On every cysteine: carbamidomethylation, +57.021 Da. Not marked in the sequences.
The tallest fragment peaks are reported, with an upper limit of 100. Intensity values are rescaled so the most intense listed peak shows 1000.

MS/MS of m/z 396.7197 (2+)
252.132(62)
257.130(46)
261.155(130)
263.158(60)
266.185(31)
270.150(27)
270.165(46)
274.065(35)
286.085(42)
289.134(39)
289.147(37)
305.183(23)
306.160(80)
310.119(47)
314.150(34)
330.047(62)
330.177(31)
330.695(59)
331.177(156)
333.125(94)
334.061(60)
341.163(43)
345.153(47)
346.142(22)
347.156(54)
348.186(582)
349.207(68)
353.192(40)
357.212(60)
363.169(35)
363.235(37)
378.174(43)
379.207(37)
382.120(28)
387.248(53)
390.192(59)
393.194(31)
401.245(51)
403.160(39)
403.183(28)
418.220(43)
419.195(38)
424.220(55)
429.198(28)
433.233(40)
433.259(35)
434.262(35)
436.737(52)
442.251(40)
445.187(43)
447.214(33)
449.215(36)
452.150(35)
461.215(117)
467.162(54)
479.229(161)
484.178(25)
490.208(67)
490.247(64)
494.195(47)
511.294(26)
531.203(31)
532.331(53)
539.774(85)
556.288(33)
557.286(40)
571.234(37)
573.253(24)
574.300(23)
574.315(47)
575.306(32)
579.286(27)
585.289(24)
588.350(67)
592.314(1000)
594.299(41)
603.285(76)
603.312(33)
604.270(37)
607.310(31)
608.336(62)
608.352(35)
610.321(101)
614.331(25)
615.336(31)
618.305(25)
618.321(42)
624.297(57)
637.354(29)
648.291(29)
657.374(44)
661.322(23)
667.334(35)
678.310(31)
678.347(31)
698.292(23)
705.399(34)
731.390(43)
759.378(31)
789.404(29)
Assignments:
261.155,y3
330.177,y4-H2O
333.125,MSGG internal
348.186,y4
461.215,y5-H2O
479.229,y5
574.300,y6-H2O
592.314,y6
705.399,y7
Peptide call: SLLMSGGK (0.99)
PTMs: none
Formula: C33H61N9O11S
Theoretical neutral mass: 791.4211 Da
Explained intensity: 35%
Backbone bonds with an ion: 5 of 7
Measured neutral mass: 791.425 Da
Residues the ladder does not order: G6-K8

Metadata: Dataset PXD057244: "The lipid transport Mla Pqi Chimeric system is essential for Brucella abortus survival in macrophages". The biological source of the sample is Brucella abortus. Sample details: material: cell lysate; extract: Strep-tag affinity pull-down of MpcA (MagStrep XT beads). Digestion was done with trypsin. Mass spectrometer: timsTOF Pro.